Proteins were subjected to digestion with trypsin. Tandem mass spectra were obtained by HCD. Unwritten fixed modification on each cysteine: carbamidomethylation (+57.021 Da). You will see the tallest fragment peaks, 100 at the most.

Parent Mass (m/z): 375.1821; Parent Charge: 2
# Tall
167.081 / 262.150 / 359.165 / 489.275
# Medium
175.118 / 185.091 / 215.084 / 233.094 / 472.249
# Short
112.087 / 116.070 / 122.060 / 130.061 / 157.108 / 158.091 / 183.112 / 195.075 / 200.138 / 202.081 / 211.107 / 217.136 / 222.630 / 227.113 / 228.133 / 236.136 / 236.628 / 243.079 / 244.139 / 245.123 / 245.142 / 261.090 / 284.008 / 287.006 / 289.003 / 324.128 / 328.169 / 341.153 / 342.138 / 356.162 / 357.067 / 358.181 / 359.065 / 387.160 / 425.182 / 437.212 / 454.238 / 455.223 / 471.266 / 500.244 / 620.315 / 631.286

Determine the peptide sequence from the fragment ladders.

For the precursor at m/z 375.1821 in charge state 2+, the neutral mass is 748.350 Da.

Stepping through the y ions from the C-terminus, beginning from water plus a proton (19.018):
y1 175.118: +156.100 = R
y2 262.150: +87.032 = S
y4 489.275: +227.125 = perhaps A + R, or L/I + N, or Q + V (order unknown)
y5 620.315: +131.040 = M
From the last y ion up to MH+: 129.04 = E

Reading, N- to C-terminus: EM[227.125]SR (unresolved stretches are given as masses).

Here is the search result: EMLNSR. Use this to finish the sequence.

Gap 227.125 -> LN (227.127)
The whole peptide comes to 748.354 Da, against 748.350 measured.

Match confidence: probable, 90%
Fragment assignments: Imm-R-NH3 112.087, y1-H2O 157.108, y1-NH3 158.091, y1 175.118, internal LN-CO 200.138, internal NS 202.081, internal LN 228.133, a2 233.094, y4-H2O++ 236.136, y4-NH3++ 236.628, b2-H2O 243.079, y2-H2O 244.139, y2-NH3 245.123, y4++ 245.142, b2 261.090, y2 262.150, b3-H2O 356.162, y3-H2O 358.181, y3-NH3 359.165, y4-H2O 471.266, y4-NH3 472.249, y4 489.275, y5 620.315